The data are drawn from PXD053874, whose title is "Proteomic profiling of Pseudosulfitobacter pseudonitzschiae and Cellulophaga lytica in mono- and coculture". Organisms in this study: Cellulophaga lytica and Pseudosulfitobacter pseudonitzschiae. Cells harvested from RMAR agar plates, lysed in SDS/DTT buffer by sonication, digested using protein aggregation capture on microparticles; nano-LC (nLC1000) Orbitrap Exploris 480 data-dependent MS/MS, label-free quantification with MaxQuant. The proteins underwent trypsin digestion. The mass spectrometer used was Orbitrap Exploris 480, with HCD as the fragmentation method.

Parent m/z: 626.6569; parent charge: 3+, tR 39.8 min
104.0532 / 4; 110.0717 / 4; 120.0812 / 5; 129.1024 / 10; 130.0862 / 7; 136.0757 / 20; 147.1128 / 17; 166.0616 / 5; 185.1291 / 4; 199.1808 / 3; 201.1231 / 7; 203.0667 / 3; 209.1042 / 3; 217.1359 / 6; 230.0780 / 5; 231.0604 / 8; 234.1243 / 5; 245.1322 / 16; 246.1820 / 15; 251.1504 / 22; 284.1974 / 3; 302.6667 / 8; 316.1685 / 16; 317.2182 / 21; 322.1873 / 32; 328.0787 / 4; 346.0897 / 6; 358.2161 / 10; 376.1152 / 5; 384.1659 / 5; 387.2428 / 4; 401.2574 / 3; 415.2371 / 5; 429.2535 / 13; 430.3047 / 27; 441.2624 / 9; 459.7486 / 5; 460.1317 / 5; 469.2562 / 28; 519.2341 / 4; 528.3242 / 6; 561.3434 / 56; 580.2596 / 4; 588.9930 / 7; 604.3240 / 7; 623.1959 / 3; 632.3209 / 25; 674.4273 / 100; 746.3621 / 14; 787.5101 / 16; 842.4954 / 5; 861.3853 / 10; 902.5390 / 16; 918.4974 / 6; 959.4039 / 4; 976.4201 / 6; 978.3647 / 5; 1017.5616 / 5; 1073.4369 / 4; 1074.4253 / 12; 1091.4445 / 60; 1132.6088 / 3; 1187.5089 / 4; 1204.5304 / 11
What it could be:
1. IHAFYNDDDILMLAVK (confidence 0.99)
Modified residues: none
Chemical formula: C86H132N20O25S
Calculated monoisotopic mass: 1876.9393 Da
Error: +5.1 ppm
Intensity explained: 87%
Backbone bonds with an ion: 14 of 15
Source protein: Quinol:cytochrome c oxidoreductase membrane protein (Celly_1859, F0RCI5)
Protein positions: 6-21
Organism: Cellulophaga lytica
Neutral mass: 1876.949 Da
Cleavage: one end was not made by the enzyme
Fragment annotation:
674.4273 y_6+
1091.4445 b_9+
561.3434 y_5+
322.1873 b_3+
469.2562 b_4+
430.3047 y_4+
632.3209 b_5+
251.1504 b_2+
317.2182 y_3+
136.0757 imm(Y)
147.1128 y_1+
902.5390 y_8+
316.1685 int MLA
245.1322 int LM
787.5101 y_7+
246.1820 y_2+
746.3621 b_6+
429.2535 int LMLA
1074.4253 b_9-NH3+
1204.5304 b_10+
129.1024 y_1-H2O+
358.2161 int ILM
861.3853 b_7+
441.2624 a_4+
231.0604 int DD
604.3240 a_5+
130.0862 y_1-NH3+
346.0897 int DDD
217.1359 int LM-CO
976.4201 b_8+
1017.5616 y_9+
230.0780 int ND
120.0812 imm(F)
460.1317 int NDDD
415.2371 int MLAV
1073.4369 b_9-H2O+
104.0532 imm(M)
110.0717 imm(H)
185.1291 int LA
1187.5089 b_10-NH3+
519.2341 int HAFY
284.1974 int LAV
209.1042 int HA
203.0667 int DD-CO